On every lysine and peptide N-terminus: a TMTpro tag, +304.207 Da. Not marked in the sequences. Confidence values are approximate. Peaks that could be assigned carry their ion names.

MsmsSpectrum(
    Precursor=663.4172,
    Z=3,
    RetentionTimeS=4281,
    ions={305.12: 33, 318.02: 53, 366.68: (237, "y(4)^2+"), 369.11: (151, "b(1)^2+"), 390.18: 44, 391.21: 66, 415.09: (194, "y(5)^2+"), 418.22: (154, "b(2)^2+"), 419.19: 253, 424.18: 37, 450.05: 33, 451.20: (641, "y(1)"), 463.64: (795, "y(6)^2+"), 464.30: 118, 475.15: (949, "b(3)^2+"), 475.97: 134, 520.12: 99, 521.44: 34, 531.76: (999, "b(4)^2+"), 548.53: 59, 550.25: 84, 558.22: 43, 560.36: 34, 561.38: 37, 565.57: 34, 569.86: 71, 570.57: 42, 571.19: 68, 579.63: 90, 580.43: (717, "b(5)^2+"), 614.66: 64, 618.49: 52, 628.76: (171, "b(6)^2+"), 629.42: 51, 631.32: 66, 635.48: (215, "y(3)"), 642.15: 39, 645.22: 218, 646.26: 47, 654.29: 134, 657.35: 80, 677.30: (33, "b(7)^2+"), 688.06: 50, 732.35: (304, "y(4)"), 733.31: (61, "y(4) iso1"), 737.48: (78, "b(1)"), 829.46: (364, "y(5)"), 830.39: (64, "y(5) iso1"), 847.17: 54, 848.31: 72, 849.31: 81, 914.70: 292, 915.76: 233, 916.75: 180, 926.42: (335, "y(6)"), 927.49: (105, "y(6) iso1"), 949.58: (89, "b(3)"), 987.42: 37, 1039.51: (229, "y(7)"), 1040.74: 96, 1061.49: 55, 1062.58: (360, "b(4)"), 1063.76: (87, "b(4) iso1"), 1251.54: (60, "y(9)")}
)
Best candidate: KPDLPPPPSK (confident, 99%)
Chemical formula: C74[13C]21H157N15[15N]6O23
Theoretical neutral mass: 1987.2288 Da
Precursor error: +0.5 ppm
Bonds covered: 8 of 9
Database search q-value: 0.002
Taxon: Homo sapiens
Precursor neutral mass: 1987.230 Da
Order not shown by the fragments: P8-S9

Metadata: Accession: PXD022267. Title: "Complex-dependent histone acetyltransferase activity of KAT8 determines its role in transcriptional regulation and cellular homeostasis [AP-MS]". Source organism: Homo sapiens. Recorded for this sample: strain: THP-1; material: cells, anti-FLAG immunoprecipitate; treatment: anti-FLAG pull-down; mixed bait: parental, FLAG-KANSL2, FLAG-KANSL3, FLAG-KAT8. Proteins were digested with trypsin. Measured on Orbitrap Fusion Lumos (CID). The fragment scans are low resolution (about ±0.5 m/z).